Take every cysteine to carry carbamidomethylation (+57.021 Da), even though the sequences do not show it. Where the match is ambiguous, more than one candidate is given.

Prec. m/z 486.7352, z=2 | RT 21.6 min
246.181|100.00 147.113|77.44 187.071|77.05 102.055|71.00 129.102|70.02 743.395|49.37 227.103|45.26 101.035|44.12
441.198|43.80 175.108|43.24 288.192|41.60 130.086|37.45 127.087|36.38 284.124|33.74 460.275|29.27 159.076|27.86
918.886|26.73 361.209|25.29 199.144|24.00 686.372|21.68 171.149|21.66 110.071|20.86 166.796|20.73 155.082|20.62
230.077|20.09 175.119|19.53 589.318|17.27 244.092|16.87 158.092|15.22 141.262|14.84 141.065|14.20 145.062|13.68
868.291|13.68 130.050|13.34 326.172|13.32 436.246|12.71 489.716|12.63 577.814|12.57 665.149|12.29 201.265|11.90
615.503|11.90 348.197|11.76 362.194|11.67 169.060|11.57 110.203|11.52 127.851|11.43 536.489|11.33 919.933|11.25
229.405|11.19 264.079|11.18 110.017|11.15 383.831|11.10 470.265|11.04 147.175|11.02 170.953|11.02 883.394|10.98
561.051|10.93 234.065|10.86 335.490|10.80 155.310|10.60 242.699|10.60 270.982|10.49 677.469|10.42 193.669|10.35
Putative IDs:
* [Carbamyl]-GEGPEVDVK | 99%
Modifications: carbamylation on the N-terminus
Theoretical neutral mass: 971.4560 Da
Error: -0.1 ppm
Cleavages seen: 8 of 8
Source protein: Neuroblast differentiation-associated protein AHNAK (AHNAK, Q09666)
Protein positions: 1397-1405
Precursor neutral mass: 971.456 Da
Order not shown by the fragments: none
Ion assignments: y2 = 246.181 | y1 = 147.113 | imm(E) = 102.055 | y1-H2O = 129.102 | y7 = 743.395 | b1 = 101.035 | int. PEVD = 441.198 | y1-NH3 = 130.086 | int. EGP = 284.124 | y4 = 460.275 | y3 = 361.209 | y6 = 686.372 | b2 = 230.077 | y5 = 589.318 | int. PEV = 326.172

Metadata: Source organism: Homo sapiens. Sample details: clinical group: histologically normal; time: adult; material: monocytes; extract: basic reversed-phase peptide fractionation; method: basic reversed-phase fractionation, LTQ Orbitrap Velos; fraction: 02. Proteolytic enzyme: trypsin. Peptides were fragmented with HCD.